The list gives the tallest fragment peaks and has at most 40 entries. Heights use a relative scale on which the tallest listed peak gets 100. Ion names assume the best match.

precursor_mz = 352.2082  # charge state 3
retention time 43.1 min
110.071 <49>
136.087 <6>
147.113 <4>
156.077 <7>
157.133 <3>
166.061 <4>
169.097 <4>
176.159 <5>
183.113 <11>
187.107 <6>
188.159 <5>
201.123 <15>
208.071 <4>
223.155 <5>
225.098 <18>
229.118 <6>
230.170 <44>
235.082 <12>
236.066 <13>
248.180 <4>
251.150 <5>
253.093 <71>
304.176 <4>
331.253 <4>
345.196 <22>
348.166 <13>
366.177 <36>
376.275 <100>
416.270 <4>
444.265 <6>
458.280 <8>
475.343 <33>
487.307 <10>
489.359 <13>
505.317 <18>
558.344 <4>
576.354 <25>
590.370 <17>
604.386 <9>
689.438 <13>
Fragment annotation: y1 at 376.275; y2 at 505.317; y3 at 576.354; y4 at 689.438; b2 at 229.118; b3 at 366.177; y2-H2O at 487.307; y3-H2O at 558.344; b3-H2O at 348.166; a2 at 201.123; internal HL-CO at 223.155; internal DH-CO at 225.098; internal HL at 251.150; internal DH at 253.093; immonium H at 110.071; intact tag at 230.170
Sequence: LDHLAEK[TMT6plex]
Est. probability: 0.99
Modifications: a TMT 6/10/11-plex tag on K7 | Matched intensity: 67% | Bonds covered: 5 of 6 | Measured neutral mass: 1053.603 Da

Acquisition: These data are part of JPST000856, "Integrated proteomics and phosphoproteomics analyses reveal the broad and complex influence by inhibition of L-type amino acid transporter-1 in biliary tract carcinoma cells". The sample originates from Homo sapiens. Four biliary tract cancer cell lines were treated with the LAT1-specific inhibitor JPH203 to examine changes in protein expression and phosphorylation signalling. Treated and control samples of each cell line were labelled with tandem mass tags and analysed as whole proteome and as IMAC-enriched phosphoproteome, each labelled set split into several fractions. The sample: strain: KKU-100; material: biliary tract cancer cells; extract: whole proteome. Digestion was done with trypsin. Instrument of acquisition: Q Exactive.